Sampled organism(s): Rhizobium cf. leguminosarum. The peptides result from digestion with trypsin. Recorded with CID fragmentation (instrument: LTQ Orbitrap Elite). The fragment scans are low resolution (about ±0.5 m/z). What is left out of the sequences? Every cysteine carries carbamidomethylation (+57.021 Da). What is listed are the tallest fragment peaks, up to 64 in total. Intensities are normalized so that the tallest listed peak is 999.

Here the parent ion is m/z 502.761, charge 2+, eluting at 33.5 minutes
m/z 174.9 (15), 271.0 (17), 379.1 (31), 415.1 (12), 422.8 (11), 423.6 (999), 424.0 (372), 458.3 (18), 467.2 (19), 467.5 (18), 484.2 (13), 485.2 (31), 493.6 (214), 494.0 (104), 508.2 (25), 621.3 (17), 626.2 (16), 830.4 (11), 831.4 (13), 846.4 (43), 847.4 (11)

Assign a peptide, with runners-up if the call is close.
  ASPQLEGFR, probability 0.99

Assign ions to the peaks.
379.1	y3
423.6	y7^2
493.6	p-18^2
508.2	y4
626.2	b6
830.4	b8
846.4	y7
847.4	y7 M+1

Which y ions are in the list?
y3, y4 and y7.

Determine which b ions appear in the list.
b6 and b8.